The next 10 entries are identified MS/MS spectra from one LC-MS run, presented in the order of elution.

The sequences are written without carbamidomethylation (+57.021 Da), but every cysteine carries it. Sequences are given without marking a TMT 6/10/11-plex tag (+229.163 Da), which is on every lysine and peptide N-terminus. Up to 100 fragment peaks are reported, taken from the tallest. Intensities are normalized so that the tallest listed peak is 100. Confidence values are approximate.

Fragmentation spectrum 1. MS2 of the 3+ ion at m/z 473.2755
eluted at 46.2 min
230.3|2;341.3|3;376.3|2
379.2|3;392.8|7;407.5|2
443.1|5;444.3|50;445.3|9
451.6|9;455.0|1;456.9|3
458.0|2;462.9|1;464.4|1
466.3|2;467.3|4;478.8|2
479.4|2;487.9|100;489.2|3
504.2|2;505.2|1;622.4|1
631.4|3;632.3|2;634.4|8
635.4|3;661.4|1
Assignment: VDPSRPAPPPR
Match confidence: 90%
Ion assignments: 466.3 y4 | 634.4 y6 | 487.9 y9²⁺ | 444.3 b2 | 392.8 b5²⁺ | 445.3 b2 13C | 635.4 y6 13C

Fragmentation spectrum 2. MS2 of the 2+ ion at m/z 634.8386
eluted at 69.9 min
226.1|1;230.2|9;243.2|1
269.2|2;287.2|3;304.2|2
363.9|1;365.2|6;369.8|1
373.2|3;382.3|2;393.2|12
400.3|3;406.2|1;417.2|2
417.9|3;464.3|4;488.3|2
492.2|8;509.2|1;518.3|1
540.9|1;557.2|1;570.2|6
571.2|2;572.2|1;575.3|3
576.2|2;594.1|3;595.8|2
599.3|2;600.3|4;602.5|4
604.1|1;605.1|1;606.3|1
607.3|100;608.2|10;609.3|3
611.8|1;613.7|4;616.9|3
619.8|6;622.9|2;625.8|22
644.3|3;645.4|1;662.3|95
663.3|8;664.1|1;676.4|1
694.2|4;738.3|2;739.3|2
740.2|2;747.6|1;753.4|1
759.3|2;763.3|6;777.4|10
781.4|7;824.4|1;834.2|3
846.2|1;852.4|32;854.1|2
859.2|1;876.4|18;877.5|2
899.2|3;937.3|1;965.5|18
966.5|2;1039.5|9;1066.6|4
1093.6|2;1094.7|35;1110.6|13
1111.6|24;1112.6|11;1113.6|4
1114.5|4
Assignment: YVDSSALER
Match confidence: 99%
Ion assignments: 304.2 y2 | 488.3 y4 | 575.3 y5 | 662.3 y6 | 777.4 y7 | 876.4 y8 | 393.2 b1 | 492.2 b2 | 607.3 b3 | 694.2 b4 | 781.4 b5 | 852.4 b6 | 965.5 b7 | 1094.7 b8 | 287.2 y2-NH3 | 644.3 y6-H2O | 763.3 b5-H2O | 365.2 a1 | 464.3 a2 | 1066.6 a8 | 625.8 precursor-H2O²⁺ | 608.2 b3 13C | 663.3 y6 13C | 877.5 y8 13C | 966.5 b7 13C

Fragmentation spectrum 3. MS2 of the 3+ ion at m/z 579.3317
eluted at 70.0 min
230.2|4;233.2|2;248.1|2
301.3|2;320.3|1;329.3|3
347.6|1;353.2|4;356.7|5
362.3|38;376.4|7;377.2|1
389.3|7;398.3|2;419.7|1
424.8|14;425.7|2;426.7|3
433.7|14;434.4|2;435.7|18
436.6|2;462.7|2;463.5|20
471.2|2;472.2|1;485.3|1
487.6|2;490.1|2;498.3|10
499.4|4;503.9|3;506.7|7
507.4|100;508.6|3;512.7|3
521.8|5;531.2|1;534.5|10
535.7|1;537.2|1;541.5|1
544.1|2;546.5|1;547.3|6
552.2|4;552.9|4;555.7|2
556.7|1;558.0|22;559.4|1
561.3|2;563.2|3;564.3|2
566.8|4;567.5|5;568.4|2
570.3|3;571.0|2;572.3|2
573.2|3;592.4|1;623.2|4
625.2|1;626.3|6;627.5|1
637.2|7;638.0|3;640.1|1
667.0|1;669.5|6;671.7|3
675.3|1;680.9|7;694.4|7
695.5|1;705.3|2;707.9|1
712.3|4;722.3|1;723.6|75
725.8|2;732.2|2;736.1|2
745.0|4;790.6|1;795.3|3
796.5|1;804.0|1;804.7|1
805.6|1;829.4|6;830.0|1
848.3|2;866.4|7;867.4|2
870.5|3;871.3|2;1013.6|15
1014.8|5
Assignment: HTLITAM(ox)PYSK
Match confidence: 99%
Ion assignments: 376.4 y1 | 463.5 y2 | 626.3 y3 | 723.6 y4 | 362.3 y4²⁺ | 870.5 y5 | 435.7 y5²⁺ | 521.8 y7²⁺ | 694.4 b4 | 866.4 b6 | 433.7 b6²⁺ | 1013.6 b7 | 507.4 b7²⁺ | 680.9 b10²⁺ | 424.8 b6-H2O²⁺ | 498.3 b7-H2O²⁺ | 377.2 y1 13C | 627.5 y3 13C | 695.5 b4 13C | 867.4 b6 13C | 871.3 y5 13C

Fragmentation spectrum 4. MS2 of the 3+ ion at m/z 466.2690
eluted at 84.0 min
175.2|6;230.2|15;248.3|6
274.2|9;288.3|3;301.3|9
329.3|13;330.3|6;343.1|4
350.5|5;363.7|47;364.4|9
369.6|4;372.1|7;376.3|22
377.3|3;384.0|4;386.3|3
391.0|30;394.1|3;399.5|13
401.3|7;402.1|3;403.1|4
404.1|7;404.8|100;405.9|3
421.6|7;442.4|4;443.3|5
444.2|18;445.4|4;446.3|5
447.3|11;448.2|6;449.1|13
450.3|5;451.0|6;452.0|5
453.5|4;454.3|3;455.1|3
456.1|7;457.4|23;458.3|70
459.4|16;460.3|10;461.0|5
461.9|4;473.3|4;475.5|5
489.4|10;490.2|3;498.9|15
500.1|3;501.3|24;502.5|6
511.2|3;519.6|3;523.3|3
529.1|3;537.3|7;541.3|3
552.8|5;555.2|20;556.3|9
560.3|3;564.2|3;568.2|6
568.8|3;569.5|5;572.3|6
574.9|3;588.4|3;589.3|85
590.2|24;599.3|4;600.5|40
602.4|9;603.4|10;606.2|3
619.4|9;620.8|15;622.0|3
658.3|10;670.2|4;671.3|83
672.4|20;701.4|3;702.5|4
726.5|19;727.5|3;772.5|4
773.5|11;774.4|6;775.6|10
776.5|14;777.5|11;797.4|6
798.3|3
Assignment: DGVVAHMGLLR
Match confidence: 99%
Ion assignments: 175.2 y1 | 401.3 y3 | 458.3 y4 | 589.3 y5 | 726.5 y6 | 363.7 y6²⁺ | 797.4 y7 | 399.5 y7²⁺ | 449.1 y8²⁺ | 501.3 b3 | 600.5 b4 | 671.3 b5 | 404.8 b6²⁺ | 555.2 b9²⁺ | 459.4 y4 13C | 590.2 y5 13C | 672.4 b5 13C | 727.5 y6 13C | 798.3 y7 13C

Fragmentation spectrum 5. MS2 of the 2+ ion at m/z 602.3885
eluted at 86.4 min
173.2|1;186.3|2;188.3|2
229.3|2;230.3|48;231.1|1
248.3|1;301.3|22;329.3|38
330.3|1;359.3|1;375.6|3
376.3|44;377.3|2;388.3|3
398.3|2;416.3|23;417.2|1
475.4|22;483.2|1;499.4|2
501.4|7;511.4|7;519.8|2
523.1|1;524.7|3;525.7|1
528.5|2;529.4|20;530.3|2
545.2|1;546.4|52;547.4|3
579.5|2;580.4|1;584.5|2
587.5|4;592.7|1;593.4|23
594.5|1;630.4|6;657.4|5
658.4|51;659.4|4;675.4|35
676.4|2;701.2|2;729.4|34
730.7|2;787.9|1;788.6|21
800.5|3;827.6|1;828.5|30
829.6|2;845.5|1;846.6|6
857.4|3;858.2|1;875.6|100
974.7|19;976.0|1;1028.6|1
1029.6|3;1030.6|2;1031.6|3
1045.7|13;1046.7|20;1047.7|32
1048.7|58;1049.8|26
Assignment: VSLEAVK
Match confidence: 99%
Ion assignments: 376.3 y1 | 475.4 y2 | 546.4 y3 | 675.4 y4 | 788.6 y5 | 875.6 y6 | 329.3 b1 | 416.3 b2 | 529.4 b3 | 658.4 b4 | 729.4 b5 | 828.5 b6 | 528.5 y3-H2O | 657.4 y4-H2O | 398.3 b2-H2O | 511.4 b3-H2O | 301.3 a1 | 388.3 a2 | 501.4 a3 | 630.4 a4 | 800.5 a6 | 593.4 precursor-H2O²⁺ | 377.3 y1 13C | 417.2 b2 13C | 530.3 b3 13C | 547.4 y3 13C | 659.4 b4 13C | 676.4 y4 13C | 829.6 b6 13C

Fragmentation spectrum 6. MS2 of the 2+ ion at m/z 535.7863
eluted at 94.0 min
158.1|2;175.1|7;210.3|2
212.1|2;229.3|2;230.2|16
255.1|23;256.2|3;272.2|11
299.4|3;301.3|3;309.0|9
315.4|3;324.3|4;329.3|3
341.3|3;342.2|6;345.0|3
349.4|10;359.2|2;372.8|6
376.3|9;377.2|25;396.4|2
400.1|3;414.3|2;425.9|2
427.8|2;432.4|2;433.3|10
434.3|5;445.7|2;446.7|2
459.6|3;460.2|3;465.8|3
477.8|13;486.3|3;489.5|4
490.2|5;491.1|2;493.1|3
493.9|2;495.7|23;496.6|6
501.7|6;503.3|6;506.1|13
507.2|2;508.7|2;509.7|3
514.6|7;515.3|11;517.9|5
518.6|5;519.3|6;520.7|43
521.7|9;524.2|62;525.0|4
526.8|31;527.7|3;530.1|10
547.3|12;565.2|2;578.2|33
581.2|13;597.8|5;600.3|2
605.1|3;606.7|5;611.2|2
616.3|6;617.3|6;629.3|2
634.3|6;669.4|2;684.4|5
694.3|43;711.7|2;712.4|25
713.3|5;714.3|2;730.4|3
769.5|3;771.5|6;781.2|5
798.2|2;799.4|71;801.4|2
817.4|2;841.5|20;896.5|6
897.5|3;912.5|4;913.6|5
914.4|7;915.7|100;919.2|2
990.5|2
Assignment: FFGMSPR
Match confidence: 99%
Ion assignments: 175.1 y1 | 272.2 y2 | 359.2 y3 | 490.2 y4 | 547.3 y5 | 694.3 y6 | 377.2 b1 | 524.2 b2 | 581.2 b3 | 712.4 b4 | 799.4 b5 | 896.5 b6 | 255.1 y2-NH3 | 342.2 y3-NH3 | 530.1 y5-NH3 | 349.4 a1 | 684.4 a4 | 526.8 precursor-H2O²⁺ | 491.1 y4 13C | 525.0 b2 13C | 713.3 b4 13C | 897.5 b6 13C

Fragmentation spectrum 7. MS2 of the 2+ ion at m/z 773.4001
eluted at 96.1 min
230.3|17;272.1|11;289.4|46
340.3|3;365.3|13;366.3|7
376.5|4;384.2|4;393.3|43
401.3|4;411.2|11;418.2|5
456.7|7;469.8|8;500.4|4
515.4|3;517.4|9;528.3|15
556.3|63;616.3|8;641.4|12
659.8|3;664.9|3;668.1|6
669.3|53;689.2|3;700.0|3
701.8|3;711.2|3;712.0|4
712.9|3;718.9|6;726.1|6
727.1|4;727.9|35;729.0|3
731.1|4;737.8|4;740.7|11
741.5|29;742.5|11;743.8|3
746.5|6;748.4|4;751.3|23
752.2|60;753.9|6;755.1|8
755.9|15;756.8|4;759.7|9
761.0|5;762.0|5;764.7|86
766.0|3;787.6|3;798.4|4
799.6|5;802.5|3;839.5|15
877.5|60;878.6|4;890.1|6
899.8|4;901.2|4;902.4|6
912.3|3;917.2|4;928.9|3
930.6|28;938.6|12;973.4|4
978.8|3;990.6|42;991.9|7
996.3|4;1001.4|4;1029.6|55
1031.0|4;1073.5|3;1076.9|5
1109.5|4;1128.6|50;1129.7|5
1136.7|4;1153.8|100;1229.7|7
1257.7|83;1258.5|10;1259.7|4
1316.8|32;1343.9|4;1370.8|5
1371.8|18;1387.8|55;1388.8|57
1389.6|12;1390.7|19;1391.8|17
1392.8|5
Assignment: YYITCVVENR
Match confidence: 99%
Ion assignments: 289.4 y2 | 418.2 y3 | 517.4 y4 | 616.3 y5 | 877.5 y7 | 990.6 y8 | 1153.8 y9 | 393.3 b1 | 556.3 b2 | 669.3 b3 | 930.6 b5 | 1029.6 b6 | 1128.6 b7 | 1257.7 b8 | 1371.8 b9 | 272.1 y2-NH3 | 401.3 y3-NH3 | 500.4 y4-NH3 | 365.3 a1 | 528.3 a2 | 641.4 a3 | 1229.7 a8 | 764.7 precursor-H2O²⁺ | 878.6 y7 13C | 1129.7 b7 13C | 1258.5 b8 13C

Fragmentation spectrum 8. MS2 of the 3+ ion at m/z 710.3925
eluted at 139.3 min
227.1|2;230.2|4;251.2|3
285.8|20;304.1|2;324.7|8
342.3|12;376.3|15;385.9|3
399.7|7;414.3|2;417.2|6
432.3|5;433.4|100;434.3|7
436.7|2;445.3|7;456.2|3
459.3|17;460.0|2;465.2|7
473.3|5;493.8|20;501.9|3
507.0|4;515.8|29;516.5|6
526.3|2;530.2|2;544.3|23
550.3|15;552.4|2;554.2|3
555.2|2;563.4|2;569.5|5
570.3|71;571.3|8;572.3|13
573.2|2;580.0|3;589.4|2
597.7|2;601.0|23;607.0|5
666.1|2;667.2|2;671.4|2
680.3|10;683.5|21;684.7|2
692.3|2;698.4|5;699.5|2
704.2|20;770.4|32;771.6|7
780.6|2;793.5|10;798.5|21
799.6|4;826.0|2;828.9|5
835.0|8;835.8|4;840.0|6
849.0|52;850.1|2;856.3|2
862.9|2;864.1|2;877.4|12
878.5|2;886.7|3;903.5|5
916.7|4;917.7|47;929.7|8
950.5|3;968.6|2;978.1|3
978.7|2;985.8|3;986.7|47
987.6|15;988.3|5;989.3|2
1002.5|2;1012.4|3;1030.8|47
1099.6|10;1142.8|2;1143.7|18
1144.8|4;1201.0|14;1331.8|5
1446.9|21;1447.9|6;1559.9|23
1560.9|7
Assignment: GWAPEFLLGMDLHGK
Match confidence: 99%
Ion assignments: 376.3 y1 | 433.4 y2 | 570.3 y3 | 285.8 y3²⁺ | 683.5 y4 | 342.3 y4²⁺ | 798.5 y5 | 929.7 y6 | 986.7 y7 | 493.8 y7²⁺ | 1099.6 y8 | 550.3 y8²⁺ | 607.0 y9²⁺ | 680.3 y10²⁺ | 793.5 y12²⁺ | 828.9 y13²⁺ | 473.3 b2 | 544.3 b3 | 770.4 b5 | 917.7 b6 | 459.3 b6²⁺ | 1030.8 b7 | 515.8 b7²⁺ | 1143.7 b8 | 572.3 b8²⁺ | 1201.0 b9 | 601.0 b9²⁺ | 1331.8 b10 | 1446.9 b11 | 1559.9 b12 | 849.0 b13²⁺ | 877.4 b14²⁺ | 552.4 y3-H2O | 526.3 b3-H2O | 445.3 a2 | 434.3 y2 13C | 571.3 y3 13C | 684.7 y4 13C | 799.6 y5 13C | 987.6 y7 13C | 1144.8 b8 13C | 1447.9 b11 13C | 1560.9 b12 13C

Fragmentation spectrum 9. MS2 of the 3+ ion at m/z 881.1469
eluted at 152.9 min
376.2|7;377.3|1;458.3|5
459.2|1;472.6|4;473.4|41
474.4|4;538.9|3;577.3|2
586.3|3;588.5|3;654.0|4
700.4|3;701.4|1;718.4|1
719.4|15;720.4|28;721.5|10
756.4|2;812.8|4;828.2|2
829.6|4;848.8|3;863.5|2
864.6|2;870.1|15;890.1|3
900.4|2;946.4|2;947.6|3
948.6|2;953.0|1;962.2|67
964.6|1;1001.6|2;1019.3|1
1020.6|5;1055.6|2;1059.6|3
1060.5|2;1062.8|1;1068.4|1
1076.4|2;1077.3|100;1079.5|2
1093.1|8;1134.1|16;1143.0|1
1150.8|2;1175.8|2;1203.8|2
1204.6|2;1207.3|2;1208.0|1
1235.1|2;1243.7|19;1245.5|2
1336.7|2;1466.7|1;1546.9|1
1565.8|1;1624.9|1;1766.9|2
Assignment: LDFDPELFEMVKPMDK
Match confidence: 99%
Ion assignments: 376.2 y1 | 719.4 y4 | 538.9 y5²⁺ | 588.5 y6²⁺ | 654.0 y7²⁺ | 848.8 y10²⁺ | 1093.1 y14²⁺ | 458.3 b2 | 720.4 b4 | 946.4 b6 | 1059.6 b7 | 1466.7 b10 | 962.2 b12²⁺ | 473.4 y2-H2O or y8-H2O³⁺ | 377.3 y1 13C | 459.2 b2 13C | 721.5 b4 13C | 1060.5 b7 13C

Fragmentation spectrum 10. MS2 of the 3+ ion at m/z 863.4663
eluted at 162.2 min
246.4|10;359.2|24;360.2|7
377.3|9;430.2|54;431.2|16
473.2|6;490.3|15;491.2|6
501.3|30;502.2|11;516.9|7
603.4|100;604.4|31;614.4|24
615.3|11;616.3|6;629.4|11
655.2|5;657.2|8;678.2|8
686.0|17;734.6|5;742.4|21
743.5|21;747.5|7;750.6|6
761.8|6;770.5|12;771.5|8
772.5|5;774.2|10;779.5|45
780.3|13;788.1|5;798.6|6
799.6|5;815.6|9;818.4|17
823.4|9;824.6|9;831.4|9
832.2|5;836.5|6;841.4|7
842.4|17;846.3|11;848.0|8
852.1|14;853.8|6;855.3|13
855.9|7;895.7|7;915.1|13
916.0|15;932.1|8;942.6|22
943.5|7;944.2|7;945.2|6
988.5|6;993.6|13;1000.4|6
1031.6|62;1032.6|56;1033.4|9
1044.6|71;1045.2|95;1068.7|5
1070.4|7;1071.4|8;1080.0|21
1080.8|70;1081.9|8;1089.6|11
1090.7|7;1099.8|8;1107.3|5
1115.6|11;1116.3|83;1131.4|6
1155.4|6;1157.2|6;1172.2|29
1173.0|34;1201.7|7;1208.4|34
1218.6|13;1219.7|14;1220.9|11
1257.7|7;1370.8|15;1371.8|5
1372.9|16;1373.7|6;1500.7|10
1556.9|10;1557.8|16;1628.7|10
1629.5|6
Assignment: FLLPGGGCPEIEM(ox)SLQLAALAR
Match confidence: 99%
Ion assignments: 359.2 y3 | 430.2 y4 | 501.3 y5 | 614.4 y6 | 742.4 y7 | 942.6 y9 | 1089.6 y10 | 1218.6 y11 | 1557.8 y14 | 779.5 y14²⁺ | 993.6 y19²⁺ | 377.3 b1 | 490.3 b2 | 603.4 b3 | 1031.6 b8 | 1257.7 b10 | 629.4 b10²⁺ | 1370.8 b11 | 686.0 b11²⁺ | 750.6 b12²⁺ | 1044.6 b17²⁺ | 1080.0 b18²⁺ | 1115.6 b19²⁺ | 1172.2 b20²⁺ | 770.5 y14-H2O²⁺ | 1628.7 b13-H2O | 915.1 b15-H2O²⁺ | 360.2 y3 13C | 431.2 y4 13C | 491.2 b2 13C | 502.2 y5 13C | 604.4 b3 13C | 615.3 y6 13C | 943.5 y9 13C | 1090.7 y10 13C | 1371.8 b11 13C

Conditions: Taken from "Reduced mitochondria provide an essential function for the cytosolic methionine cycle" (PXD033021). The sample analysed here came from Paratrimastix pyriformis. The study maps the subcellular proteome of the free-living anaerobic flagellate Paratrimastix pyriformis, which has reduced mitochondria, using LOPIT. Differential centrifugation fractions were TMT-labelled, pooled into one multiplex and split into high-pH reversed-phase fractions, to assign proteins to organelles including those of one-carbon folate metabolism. Sample details: material: cells; tmt channels: differential centrifugation subcellular fractions (LOPIT). The protein sample was treated with trypsin for digestion. Recorded with CID fragmentation (instrument: Orbitrap Fusion). Fragments were measured at unit resolution, so match them within 0.5 m/z.